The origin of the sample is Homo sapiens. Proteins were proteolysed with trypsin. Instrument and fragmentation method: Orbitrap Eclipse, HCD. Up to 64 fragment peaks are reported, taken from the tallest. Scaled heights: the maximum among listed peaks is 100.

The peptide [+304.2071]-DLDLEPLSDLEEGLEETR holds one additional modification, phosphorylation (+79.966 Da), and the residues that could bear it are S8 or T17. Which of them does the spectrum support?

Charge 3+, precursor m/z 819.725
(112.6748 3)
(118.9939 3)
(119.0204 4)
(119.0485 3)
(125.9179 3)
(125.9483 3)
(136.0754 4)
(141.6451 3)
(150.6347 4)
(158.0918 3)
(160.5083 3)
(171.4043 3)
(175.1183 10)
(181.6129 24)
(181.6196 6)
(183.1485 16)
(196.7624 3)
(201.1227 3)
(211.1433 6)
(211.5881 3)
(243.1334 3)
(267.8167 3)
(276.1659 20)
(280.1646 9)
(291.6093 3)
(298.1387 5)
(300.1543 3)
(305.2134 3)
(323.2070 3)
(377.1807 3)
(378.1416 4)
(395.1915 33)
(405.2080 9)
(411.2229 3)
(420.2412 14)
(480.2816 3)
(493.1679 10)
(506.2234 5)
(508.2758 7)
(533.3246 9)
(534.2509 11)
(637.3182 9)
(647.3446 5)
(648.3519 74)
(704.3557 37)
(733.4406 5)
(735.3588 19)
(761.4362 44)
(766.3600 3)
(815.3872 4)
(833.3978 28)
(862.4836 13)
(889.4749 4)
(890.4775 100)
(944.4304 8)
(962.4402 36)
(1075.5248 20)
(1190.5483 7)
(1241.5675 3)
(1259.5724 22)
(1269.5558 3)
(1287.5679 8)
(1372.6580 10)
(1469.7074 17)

S8 fits y6 at 704.3557, y7 at 833.3978 and y8 at 962.4402; the alternative, T17, fails to. The site turns out to be S8: [+304.2071]-DLDLEPLS[+79.9663]DLEEGLEETR.

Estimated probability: 99%
Peak identities: 890.4775 [b5], 648.3519 [b3], 761.4362 [b4], 704.3557 [y6], 962.4402 [y8], 833.3978 [y7], 1259.5724 [y11-98], 276.1659 [y2], 1075.5248 [y9], 735.3588 [y13-98^2+], 1469.7074 [y13-98], 183.1485 [PL-28 internal], 420.2412 [b1], 862.4836 [a5], 534.2509 [y4], 175.1183 [y1], 493.1679 [PLS[+79.9663]D internal], 1372.6580 [y12-98], 533.3246 [b2], 405.2080 [y3], 944.4304 [y8-18], 1190.5483 [y10], 211.1433 [PL internal], 733.4406 [a4], 815.3872 [y7-18], 378.1416 [PLS[+79.9663] internal], 158.0918 [y1-17], 243.1334 [LE internal], 300.1543 [EGL internal], 305.2134 [tag ion]